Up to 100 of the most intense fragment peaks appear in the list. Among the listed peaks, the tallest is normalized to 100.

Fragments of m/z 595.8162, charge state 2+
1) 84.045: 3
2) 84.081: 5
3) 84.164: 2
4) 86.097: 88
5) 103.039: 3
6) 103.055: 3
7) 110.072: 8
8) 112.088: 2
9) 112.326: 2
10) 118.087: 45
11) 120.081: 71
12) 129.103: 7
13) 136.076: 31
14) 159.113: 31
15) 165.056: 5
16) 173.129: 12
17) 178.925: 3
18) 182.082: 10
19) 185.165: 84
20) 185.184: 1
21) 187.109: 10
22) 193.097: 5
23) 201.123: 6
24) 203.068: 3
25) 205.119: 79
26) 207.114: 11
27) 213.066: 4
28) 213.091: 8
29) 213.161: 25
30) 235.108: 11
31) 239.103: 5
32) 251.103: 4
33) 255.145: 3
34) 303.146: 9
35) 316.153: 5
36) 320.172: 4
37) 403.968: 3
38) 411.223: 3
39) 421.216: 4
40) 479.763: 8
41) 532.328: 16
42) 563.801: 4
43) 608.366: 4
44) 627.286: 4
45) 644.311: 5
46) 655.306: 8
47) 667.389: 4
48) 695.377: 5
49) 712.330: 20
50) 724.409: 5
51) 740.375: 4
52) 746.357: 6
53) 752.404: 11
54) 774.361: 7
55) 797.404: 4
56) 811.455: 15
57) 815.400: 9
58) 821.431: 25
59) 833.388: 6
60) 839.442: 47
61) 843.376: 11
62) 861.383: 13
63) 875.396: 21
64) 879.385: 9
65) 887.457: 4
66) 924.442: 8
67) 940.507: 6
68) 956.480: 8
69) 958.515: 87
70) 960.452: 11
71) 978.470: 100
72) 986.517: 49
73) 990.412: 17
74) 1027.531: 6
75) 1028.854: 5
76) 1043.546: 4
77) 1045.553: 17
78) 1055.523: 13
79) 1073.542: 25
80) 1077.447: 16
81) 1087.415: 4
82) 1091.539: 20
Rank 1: VLYRYGSFSV (99%)
Calculated monoisotopic mass: 1189.6132 Da | Mass error: +3.9 ppm | Explained intensity: 70% | Bond coverage: 9 of 9 | From protein: Melanocyte protein PMEL (PMEL, P40967) | Position in protein: 476-485 | Neutral mass: 1189.618 Da | Stretches of unproven order: none
Marked peaks: 118.087 (y1) | 205.119 (y2) | 815.400 (y7) | 978.470 (y8) | 1091.539 (y9) | 213.161 (b2) | 532.328 (b4) | 695.377 (b5) | 752.404 (b6) | 839.442 (b7) | 986.517 (b8) | 1073.542 (b9) | 187.109 (y2-H2O) | 421.216 (y4-H2O) | 797.404 (y7-H2O) | 960.452 (y8-H2O) | 821.431 (b7-H2O) | 411.223 (b7-H2O++) | 1055.523 (b9-H2O) | 185.165 (a2) | 958.515 (a8) | 1045.553 (a9) | 207.114 (SF-CO internal) | 235.108 (SF internal) | 320.172 (YR internal) | 86.097 (imm(L/I)) | 112.088 (imm(R-NH3)) | 120.081 (imm(F)) | 136.076 (imm(Y))

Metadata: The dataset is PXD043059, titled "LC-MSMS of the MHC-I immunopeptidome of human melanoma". Sample: Homo sapiens. Experimental condition: extract: MHC class I immunoprecipitated peptides. The workflow contained no protease digestion step. Instrument of acquisition: orbitrap.